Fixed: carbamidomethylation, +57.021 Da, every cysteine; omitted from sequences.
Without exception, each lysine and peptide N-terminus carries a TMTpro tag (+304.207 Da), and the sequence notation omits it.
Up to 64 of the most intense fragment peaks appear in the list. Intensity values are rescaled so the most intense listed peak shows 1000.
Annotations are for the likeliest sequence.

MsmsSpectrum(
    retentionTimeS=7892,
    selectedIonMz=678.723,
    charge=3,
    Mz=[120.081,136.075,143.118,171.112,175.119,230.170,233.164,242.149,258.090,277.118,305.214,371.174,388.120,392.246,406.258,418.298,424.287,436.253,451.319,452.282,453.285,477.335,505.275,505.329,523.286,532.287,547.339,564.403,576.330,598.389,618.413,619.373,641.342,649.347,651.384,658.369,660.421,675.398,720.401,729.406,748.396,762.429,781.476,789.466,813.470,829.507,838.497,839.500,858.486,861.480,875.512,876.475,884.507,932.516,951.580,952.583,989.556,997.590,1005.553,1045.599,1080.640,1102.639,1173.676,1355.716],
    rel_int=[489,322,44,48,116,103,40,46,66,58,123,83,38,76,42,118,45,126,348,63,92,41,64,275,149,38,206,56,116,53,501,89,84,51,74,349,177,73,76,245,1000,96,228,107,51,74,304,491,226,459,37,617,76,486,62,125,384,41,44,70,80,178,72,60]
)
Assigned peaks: y1 +R = 175.119, y5 = 658.369, y6 +A = 729.406, y7 +F = 876.475, y8 +I = 989.556, y9 +I = 1102.639, y10 +A = 1173.676, b1 +M = 436.253, b2 +S = 523.286, b5 +PGA = 748.396, b6 +L = 861.480, b7 +A = 932.516, b8 +I = 1045.599, y5-NH3 = 641.342, b2-H2O = 505.275, a5 = 720.401, int GAL = 242.149, int PC = 258.090, int PCL = 371.174, imm. F = 120.081, tag ion = 305.214
Peptide: MSPGALAIIFAPCLLR (prob. 99%)
Chemical formula: C87[13C]7H157N21[15N]2O22S2; Matched intensity: 50%; Bond coverage: 10 of 15; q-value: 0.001; Measured neutral mass: 2033.147 Da; Order not shown by the fragments: P3-A5, P12-L15

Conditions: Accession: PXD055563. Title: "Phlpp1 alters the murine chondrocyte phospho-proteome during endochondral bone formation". The specimen is from Mus musculus. Cleaved with trypsin. The peptides were measured on Orbitrap Fusion Lumos.